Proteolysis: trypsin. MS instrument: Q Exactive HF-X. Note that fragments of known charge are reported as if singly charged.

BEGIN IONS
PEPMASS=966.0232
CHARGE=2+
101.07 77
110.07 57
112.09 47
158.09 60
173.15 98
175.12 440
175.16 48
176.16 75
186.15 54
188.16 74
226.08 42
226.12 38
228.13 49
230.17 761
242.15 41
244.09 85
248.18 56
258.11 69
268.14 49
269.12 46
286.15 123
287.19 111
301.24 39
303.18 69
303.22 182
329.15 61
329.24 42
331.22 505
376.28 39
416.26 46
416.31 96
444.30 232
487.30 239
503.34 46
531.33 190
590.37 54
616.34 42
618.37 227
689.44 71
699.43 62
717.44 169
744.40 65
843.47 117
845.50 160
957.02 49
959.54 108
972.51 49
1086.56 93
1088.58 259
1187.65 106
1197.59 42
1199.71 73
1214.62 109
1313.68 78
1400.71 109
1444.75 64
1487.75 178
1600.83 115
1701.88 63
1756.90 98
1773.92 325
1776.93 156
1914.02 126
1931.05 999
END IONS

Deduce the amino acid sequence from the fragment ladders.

The precursor at m/z 966.0232 with charge 2+ has a neutral mass of 1930.032 Da.

y ladder from the C-terminus, baseline water + proton = 19.018:
y1 175.12: +156.10 = R
y2 303.18: +128.06 = Q
y3 416.26: +113.08 = L/I
y4 487.30: +71.04 = A
y5 616.34: +129.04 = E
y6 744.40: +128.06 = Q
y7 843.47: +99.07 = V
y8 972.51: +129.04 = E
y9 1086.56: +114.05 = N
y10 1214.62: +128.06 = Q
y11 1313.68: +99.06 = V
y12 1400.71: +87.03 = S
y13 1487.75: +87.04 = S
y14 1600.83: +113.08 = L/I
From the last y ion up to MH+: 330.21 = T with the terminal +229.16

b fragments, read from the N-terminus, starting with one proton (1.007):
b1 331.22: +330.21 = T with the terminal +229.16
b2 444.30: +113.08 = L/I
b3 531.33: +87.03 = S
b4 618.37: +87.04 = S
b5 717.44: +99.07 = V
b6 845.50: +128.06 = Q
b7 959.54: +114.04 = N
b8 1088.58: +129.04 = E
b9 1187.65: +99.07 = V
b11 1444.75: +257.10 = a gap, perhaps A + W, or C(+57.02) + P, or E + Q

[+229.1629]-TLSSVQNEVQEALQR is the matched peptide, and its calculated mass is 1930.032 Da. The masses do not tell L from I, so that choice is not read from the ladders.

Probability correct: 0.99
Peak identities:
* 175.12 = y1
* 303.18 = y2
* 416.26 = y3
* 487.30 = y4
* 616.34 = y5
* 744.40 = y6
* 843.47 = y7
* 972.51 = y8
* 1086.56 = y9
* 1214.62 = y10
* 1313.68 = y11
* 1400.71 = y12
* 1487.75 = y13
* 1600.83 = y14
* 331.22 = b1
* 444.30 = b2
* 531.33 = b3
* 618.37 = b4
* 717.44 = b5
* 845.50 = b6
* 959.54 = b7
* 1088.58 = b8
* 1187.65 = b9
* 1444.75 = b11
* 158.09 = y1-NH3
* 286.15 = y2-NH3
* 1197.59 = y10-NH3
* 699.43 = b5-H2O
* 303.22 = a1
* 416.31 = a2
* 503.34 = a3
* 590.37 = a4
* 689.44 = a5
* 957.02 = prec-H2O^2+
* 1931.05 = prec
* 226.08 = int. NE-H2O
* 228.13 = int. VQ
* 242.15 = int. LQ
* 244.09 = int. NE
* 258.11 = int. QE
* 329.15 = int. QEA
* 101.07 = imm. Q
* 112.09 = imm. R-NH3
* 230.17 = tag ion